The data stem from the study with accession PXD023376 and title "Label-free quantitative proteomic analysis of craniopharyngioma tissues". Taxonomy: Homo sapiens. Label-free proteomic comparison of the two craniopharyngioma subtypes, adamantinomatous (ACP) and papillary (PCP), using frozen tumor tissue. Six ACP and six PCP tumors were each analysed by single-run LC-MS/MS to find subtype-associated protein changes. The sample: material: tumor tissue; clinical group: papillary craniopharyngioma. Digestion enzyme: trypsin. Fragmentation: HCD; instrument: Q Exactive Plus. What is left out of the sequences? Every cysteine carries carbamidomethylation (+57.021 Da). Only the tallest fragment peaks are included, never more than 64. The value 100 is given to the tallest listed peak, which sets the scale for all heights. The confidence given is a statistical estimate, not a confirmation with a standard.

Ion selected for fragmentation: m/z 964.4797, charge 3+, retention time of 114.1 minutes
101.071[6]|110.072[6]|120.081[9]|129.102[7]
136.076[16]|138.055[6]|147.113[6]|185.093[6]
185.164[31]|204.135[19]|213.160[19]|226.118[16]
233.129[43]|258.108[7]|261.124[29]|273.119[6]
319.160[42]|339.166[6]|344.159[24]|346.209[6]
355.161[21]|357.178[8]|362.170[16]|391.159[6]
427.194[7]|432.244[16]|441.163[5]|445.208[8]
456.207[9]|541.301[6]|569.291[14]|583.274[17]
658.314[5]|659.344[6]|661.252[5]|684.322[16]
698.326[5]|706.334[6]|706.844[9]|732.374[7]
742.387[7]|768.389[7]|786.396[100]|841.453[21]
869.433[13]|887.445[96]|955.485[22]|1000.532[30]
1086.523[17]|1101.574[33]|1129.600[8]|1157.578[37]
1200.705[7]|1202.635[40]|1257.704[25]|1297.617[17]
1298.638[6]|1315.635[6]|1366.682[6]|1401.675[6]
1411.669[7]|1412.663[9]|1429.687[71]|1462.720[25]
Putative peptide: IVQTYHVNMAGTNPYTTITPQEIN(deam)GK
Reliability: 99%
PTMs: deamidation on N24
Precursor mass error: +0.1 ppm
Bonds covered: 17 of 25
Organism: Homo sapiens
Precursor neutral mass: 2890.417 Da
Stretches of unproven order: I1-V2, Q3-H6, G11-T12, P14-Y15, P20-E22
Peak annotations: 786.396 (y7) | 887.445 (y8) | 1429.687 (b13) | 233.129 (int(PY-CO)) | 319.160 (y3) | 1202.635 (y11) | 1157.578 (b10) | 1101.574 (y10) | 185.164 (a2) | 1000.532 (y9) | 261.124 (int(PY)) | 1462.720 (y13) | 344.159 (int(PYT-H2O)) | 955.485 (b8) | 841.453 (b7) | 355.161 (int(PQE)) | 204.135 (y2) | 213.160 (b2) | 583.274 (int(PQEIN(deam))) | 1297.617 (b12-H2O) | 1086.523 (b9) | 136.076 (immonium Y) | 362.170 (int(PYT)) | 432.244 (y4) | 226.118 (int(PQ)) | 869.433 (y8-H2O) | 456.207 (int(TPQE)) | 706.844 (b13-NH3++) | 1412.663 (b13-NH3) | 129.102 (y1-H2O) | 1411.669 (b13-H2O) | 258.108 (int(QE)) | 768.389 (y7-H2O) | 742.387 (b6) | 1298.638 (b12-NH3) | 147.113 (y1) | 706.334 (b13-H2O++) | 1315.635 (b12) | 110.072 (immonium H) | 273.119 (int(GTN)) | 101.071 (immonium Q)